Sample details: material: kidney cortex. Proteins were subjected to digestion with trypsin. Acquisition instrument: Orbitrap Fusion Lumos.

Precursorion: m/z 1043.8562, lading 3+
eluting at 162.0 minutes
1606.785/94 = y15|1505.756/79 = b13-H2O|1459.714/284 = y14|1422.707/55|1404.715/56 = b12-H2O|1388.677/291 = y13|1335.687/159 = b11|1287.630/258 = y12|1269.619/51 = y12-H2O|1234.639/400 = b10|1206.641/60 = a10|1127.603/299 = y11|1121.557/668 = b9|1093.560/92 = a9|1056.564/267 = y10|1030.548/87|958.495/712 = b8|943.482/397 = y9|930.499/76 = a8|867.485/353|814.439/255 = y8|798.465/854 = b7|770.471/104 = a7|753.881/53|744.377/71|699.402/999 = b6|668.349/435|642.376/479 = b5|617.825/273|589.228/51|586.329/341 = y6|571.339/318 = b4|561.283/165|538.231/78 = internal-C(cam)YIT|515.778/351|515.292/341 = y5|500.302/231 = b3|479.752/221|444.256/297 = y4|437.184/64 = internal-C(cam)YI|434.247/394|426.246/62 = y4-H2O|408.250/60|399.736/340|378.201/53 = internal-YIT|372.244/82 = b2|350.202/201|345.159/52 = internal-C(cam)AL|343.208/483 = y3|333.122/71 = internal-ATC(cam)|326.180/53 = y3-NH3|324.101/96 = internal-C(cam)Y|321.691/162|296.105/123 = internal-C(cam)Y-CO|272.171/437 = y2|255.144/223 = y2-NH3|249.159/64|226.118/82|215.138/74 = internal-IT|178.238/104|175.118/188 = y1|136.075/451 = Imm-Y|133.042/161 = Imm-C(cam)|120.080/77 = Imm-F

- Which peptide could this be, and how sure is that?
  (tmt)-AAQAAGVC(cam)YITSTFATC(cam)ALEDIAATAPR, 0.98

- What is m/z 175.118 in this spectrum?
  m/z: 175.118 | Ion: y1 | Description: the last residue (R), charge 1+

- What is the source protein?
  FMN hydroxy acid dehydrogenase domain-containing protein (HAO2, A0ABI8A0E3), residues 95 to 122.

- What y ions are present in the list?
  y1, y2, y3, y4, y5, y6, y8, y9, y10, y11, y12, y13, y14 and y15.